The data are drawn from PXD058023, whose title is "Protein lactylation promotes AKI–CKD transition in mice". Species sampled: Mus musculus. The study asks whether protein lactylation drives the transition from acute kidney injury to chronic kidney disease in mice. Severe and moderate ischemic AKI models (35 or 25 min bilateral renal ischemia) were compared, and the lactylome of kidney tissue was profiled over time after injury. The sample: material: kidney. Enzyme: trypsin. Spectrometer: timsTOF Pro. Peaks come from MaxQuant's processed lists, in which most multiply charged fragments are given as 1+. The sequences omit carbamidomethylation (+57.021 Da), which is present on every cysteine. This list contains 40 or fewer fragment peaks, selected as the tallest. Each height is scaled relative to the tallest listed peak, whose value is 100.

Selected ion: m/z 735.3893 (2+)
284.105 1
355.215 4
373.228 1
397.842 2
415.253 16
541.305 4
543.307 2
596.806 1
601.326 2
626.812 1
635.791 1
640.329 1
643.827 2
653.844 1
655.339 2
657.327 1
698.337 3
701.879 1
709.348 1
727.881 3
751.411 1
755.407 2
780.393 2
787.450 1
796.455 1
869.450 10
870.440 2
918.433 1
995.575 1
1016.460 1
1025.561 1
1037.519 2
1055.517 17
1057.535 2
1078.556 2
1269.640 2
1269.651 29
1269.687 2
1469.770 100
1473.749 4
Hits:
1) SIK(hib)WNVDSVHAK (good, 90%)
Mods: hydroxyisobutyrylation on K3; Chemical formula: C66H104N18O20; Precursor mass error: -2.3 ppm; Residues whose order the peaks leave open: S1-I2, V6-D7, S8-V9, A11-K12
Peak annotations:
mz,ion
355.215,y3
415.253,b3
541.305,y5
601.326,b4
626.812,b10²⁺
698.337,b5-NH3
755.407,y7
869.450,y8
1037.519,y9-H2O
1055.517,y9
1269.651,y10
1469.770,precursor